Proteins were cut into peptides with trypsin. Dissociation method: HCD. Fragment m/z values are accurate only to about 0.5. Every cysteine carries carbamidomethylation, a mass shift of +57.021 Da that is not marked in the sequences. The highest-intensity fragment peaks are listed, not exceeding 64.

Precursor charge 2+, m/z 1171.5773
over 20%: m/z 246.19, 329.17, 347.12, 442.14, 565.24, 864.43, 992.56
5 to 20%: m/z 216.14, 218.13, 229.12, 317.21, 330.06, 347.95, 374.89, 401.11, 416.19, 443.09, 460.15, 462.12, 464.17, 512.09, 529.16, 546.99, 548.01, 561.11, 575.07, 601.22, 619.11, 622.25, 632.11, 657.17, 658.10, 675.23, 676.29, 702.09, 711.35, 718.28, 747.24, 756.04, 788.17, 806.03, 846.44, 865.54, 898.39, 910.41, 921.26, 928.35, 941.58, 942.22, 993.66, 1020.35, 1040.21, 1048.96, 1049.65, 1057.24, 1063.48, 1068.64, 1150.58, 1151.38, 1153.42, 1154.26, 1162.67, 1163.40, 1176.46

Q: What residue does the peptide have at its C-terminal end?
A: Lysine (K)

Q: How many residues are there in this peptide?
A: It has 22 residues.

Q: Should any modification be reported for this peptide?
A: No, nothing to report.

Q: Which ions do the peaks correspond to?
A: 246.19 -> y2 +VK, 317.21 -> y3 +A, 464.17 -> y4 +F, 565.24 -> y5 +T, 864.43 -> y8 +PSD, 992.56 -> y9 +K, 1150.58 -> y11 +SA, 711.35 -> y14++ +VAT, 898.39 -> y17++ +QMD, 942.22 -> y18++ +S, 347.12 -> b3 +NMT, 460.15 -> b4 +L, 675.23 -> b6 +SQ, 921.26 -> b8 +MD, 1020.35 -> b9 +V, 846.44 -> y8-H2O, 329.17 -> b3-H2O, 442.14 -> b4-H2O, 529.16 -> b5-H2O, 218.13 -> a2, 1063.48 -> y10 or a10, 1162.67 -> precursor-H2O++, 865.54 -> y8 iso1, 993.66 -> y9 iso1

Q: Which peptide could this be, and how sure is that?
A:
- NMTLSQMDVATSAKPSDTFAVK 98%

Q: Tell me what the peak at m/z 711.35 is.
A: The peak at m/z 711.35 is assigned to y14++, which represents the last 14 residues (VATSAKPSDTFAVK), charge 2+.